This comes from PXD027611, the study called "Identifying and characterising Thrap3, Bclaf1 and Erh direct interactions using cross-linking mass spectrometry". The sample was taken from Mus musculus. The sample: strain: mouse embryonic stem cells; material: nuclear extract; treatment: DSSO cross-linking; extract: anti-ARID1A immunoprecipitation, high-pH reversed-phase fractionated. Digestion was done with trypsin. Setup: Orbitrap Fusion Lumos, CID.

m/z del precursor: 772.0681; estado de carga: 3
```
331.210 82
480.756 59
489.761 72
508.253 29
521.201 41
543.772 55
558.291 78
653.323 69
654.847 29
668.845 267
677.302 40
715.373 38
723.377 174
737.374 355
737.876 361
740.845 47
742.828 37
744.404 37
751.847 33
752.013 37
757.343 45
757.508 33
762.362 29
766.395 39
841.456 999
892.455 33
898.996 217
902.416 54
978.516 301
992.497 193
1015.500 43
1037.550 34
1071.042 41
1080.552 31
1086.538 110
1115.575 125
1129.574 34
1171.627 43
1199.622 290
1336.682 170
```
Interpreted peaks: y2+ +K[Formyl]R (331.210), y6+ (744.404), y7+ +P (841.456), y8+ +H (978.516), y8++ (489.761), y9+ +H (1115.575), y9++ (558.291), b5+ (677.302), b8+ +PGA (902.416), b9+ +I (1015.500), b9++ (508.253), b10+ +A (1086.538), b10++ (543.772), b11+ +I (1199.622), b12+ +H (1336.682), b12++ (668.845), b13++ +H (737.374), b16++ +PNV (892.455), b18++ +AE (992.497), y8-H2O++ (480.756), y19-NH3++ (1071.042), a11+ (1171.627), p-NH3+++ (766.395), int. DQNY (521.201), b13++ iso1 (737.876)
Candidate sequences: {"RDQNYPGAIAIHHPNVAEK[Formyl]R": "high"}
Calculated mass: 2313.1727 Da
Explained intensity: 82%
Cleavages seen: 10 of 19
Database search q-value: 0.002
From protein: Protease 1 (P15636)
Measured neutral mass: 2313.182 Da
Order not shown by the fragments: R1-Y5, P6-A8, N15-V16, A17-E18, K19-R20